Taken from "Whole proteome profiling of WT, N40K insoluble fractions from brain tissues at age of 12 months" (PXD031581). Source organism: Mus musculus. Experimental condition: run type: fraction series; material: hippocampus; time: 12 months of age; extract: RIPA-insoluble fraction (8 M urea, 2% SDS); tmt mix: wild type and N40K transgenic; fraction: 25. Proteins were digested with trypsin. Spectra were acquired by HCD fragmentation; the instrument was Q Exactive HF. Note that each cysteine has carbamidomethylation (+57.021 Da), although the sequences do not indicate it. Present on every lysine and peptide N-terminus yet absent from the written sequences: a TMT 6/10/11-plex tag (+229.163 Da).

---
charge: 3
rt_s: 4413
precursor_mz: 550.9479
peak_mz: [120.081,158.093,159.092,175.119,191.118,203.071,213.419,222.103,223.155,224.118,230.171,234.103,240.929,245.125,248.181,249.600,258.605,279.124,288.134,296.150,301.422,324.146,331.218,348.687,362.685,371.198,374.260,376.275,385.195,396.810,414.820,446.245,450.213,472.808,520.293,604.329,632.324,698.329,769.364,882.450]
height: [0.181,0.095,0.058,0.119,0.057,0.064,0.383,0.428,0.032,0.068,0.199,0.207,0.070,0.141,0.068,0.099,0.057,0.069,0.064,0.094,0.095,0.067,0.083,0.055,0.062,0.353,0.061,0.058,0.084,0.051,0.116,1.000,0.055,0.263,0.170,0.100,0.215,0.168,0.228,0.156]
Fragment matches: 175.119 -> y1 +R | 450.213 -> y4 +GMS | 698.329 -> y6 +FT | 769.364 -> y7 +A | 331.218 -> b1 +T | 446.245 -> b2 +D | 632.324 -> b3 +W | 385.195 -> b4²⁺ +H | 158.093 -> y1-NH3 | 245.125 -> y2-NH3 | 604.329 -> a3 | 296.150 -> int(WH-CO) | 324.146 -> int(WH) | 120.081 -> imm(F) | 159.092 -> imm(W) | 230.171 -> cleaved tag
Plausible peptides:
1) TDWHLAFTGMSR	confident, 99%
PTMs: only the fixed ones
Chemical formula: C71[13C]4H112N19[15N]O20S
Precursor error: +1.9 ppm
Share of listed intensity explained: 48%
Bonds covered: 8 of 11
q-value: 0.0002
Organism: Mus musculus
Neutral mass: 1649.822 Da